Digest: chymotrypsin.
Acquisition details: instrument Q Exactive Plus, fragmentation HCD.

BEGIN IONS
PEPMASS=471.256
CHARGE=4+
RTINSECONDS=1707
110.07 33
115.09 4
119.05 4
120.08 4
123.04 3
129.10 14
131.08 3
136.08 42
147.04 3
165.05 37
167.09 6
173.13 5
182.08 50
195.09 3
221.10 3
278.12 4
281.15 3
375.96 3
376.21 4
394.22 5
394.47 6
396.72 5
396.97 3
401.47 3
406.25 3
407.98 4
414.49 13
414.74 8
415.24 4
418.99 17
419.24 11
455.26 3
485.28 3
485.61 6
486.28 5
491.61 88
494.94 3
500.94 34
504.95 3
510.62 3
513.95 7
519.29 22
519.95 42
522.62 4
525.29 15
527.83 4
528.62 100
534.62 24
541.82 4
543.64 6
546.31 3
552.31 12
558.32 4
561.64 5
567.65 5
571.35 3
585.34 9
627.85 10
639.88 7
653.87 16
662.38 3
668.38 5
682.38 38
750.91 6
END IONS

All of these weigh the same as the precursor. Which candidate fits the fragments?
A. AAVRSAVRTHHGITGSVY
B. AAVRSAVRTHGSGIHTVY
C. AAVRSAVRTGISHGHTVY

AAVRSAVRTGISHGHTVY, labeled C. Matched ions (b and y): 7 for A, 11 for B and 13 for C.

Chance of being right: 0.99
Peak labels:
110.07,imm H
115.09,a2
136.08,imm Y
182.08,y1
281.15,y2
406.25,b8^2+
455.26,b14^3+
485.28,b5
500.94,b15^3+
534.62,b16^3+
541.82,b11^2+
567.65,b17^3+
585.34,b12^2+
653.87,b13^2+
682.38,b14^2+
750.91,b15^2+